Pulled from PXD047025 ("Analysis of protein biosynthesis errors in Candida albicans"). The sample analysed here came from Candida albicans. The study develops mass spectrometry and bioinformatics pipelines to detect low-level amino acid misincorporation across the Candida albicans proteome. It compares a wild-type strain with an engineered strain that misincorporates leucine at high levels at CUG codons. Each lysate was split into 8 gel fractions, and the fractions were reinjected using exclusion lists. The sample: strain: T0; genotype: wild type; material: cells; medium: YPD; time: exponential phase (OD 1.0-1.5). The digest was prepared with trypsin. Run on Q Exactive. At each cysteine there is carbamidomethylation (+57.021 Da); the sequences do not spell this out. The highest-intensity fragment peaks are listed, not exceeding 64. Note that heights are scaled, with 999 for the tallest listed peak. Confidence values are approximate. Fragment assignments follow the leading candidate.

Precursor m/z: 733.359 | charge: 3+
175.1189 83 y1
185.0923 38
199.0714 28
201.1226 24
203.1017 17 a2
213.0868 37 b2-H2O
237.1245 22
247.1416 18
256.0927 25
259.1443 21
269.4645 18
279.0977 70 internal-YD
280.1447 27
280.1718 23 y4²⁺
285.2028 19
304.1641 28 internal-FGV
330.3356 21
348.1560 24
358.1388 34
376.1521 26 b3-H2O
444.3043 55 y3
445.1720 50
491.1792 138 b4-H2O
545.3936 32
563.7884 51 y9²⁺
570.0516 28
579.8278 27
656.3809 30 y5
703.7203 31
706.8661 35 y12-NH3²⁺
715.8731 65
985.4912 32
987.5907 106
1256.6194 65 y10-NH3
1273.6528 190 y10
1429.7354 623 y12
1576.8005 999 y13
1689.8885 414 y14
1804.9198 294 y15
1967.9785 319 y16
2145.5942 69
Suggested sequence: ETYDLFGVFFEGHPDLRR 99%
Modified residues: none
Monoisotopic mass: 2197.0593 Da
Explained intensity: 82%
Bonds covered: 11 of 17
Protein match: NADH dehydrogenase [ubiquinone] iron-sulfur protein 3, mitochondrial (ALI1, A0A1D8PJ73)
Measured neutral mass: 2197.055 Da